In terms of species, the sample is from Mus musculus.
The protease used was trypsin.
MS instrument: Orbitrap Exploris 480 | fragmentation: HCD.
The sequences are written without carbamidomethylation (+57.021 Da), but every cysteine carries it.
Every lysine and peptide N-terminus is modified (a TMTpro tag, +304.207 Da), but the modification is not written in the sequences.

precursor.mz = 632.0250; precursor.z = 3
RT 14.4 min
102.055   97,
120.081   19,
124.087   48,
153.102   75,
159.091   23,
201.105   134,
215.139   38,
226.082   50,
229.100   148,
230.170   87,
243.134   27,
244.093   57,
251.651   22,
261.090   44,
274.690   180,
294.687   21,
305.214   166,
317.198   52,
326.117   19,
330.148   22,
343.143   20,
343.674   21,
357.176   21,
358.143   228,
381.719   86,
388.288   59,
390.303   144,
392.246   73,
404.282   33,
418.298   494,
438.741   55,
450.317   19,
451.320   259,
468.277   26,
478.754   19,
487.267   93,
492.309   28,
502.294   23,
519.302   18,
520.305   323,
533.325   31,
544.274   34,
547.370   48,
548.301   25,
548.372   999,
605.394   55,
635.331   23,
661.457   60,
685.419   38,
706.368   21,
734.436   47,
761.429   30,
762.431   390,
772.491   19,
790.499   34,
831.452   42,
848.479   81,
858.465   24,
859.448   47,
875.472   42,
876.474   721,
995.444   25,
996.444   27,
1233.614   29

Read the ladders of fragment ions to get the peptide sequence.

Neutral mass 1893.053 Da (precursor m/z 632.0250, 3+).

Series: y; read from: C-terminus; start: water plus a proton (19.018):
y1 451.320: +432.302 = K(+304.21)
y2 548.372: +97.052 = P
y3 661.457: +113.085 = L/I
y4 790.499: +129.042 = E
End of the y ladder to MH+: 1103.56 = an unresolved gap

From a start of one proton (1.007), the b ions read from the N-terminal end:
b1 392.246: +391.239 = S with the terminal +304.21
b2 520.305: +128.059 = Q
b4 762.431: +242.126 = a gap that could be E + L/I
b5 876.474: +114.043 = N
b(n) 1233.614: +357.140 = an unresolved gap
Delta (MH+ - H2O - last b): 642.44 = an unresolved gap

Given the precursor mass, the b ion at 876.474 and the y ion at 790.499 break bonds that are 228.09 apart: a gap that could be D + L/I, or E + V, or M + P, or N + N

Putting the steps together: SQ<gap 242.126>N<gap 228.09>ELPK. This is not a full sequence. I and L are not distinguished.

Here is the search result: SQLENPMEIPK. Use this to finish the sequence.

- LE: calculated 242.127, observed 242.126
- PM: calculated 228.093, observed 228.09
Calculated mass 1893.053 Da; observed 1893.053 Da.

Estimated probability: 99%
Peak labels: {"y1": 451.320, "y2": 548.372, "y2^2": 274.690, "y3": 661.457, "y4": 790.499, "b1": 392.246, "b2": 520.305, "b4": 762.431, "b5": 876.474, "b8": 1233.614, "y4-H2O": 772.491, "b2-H2O": 502.294, "b5-H2O": 858.465, "b5-NH3": 859.448, "a2": 492.309, "a3": 605.394, "a4": 734.436, "a5": 848.479, "internal PM-CO": 201.105, "internal LE-CO": 215.139, "internal EN-H2O": 226.082, "internal PM": 229.100, "internal LE": 243.134, "internal EN": 244.093, "internal ME": 261.090, "internal NPM": 343.143, "internal LEN": 357.176, "internal PME": 358.143, "Imm-E": 102.055, "whole tag": 305.214}